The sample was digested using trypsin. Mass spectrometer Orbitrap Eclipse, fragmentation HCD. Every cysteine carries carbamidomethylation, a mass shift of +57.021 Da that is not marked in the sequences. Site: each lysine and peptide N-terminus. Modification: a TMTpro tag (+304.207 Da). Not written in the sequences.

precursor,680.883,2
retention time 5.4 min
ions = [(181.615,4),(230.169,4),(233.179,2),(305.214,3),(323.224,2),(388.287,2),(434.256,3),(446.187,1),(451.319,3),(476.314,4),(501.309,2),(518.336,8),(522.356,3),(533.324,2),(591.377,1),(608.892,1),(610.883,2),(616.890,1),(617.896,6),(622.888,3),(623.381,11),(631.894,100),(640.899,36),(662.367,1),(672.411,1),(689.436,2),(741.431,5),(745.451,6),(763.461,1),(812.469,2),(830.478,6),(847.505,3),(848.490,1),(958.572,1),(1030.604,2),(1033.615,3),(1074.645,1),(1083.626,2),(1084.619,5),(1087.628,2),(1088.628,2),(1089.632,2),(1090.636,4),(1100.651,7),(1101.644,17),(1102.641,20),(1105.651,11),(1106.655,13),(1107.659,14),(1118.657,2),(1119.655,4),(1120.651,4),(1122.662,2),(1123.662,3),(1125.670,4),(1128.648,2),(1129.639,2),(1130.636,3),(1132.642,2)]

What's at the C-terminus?
Residue: lysine (K).

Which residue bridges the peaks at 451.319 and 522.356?
Observed difference: 71.037. Matching residue: alanine (A). Residue mass: 71.037.

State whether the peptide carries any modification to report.
Yes. Reportable: phosphorylation on S5.

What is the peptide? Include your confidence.
GRPGS(+79.97)AK, very high, 99%

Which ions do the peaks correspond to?
precursor-H3PO4++ 631.894
b2 518.336
y5-H3PO4 745.451
b5-H3PO4 741.431
whole tag 305.214
y2 522.356
y1 451.319
b6-H3PO4 812.469
b2-NH3 501.309
b4 672.411
y3-H3PO4 591.377

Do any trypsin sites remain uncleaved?
No site was missed.

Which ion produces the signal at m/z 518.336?
m/z 518.336 = b2; the first 2 residues (GR), charge 1+.

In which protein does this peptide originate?
Telomerase-binding protein EST1A (SMG6, Q86US8), residues 236 to 242.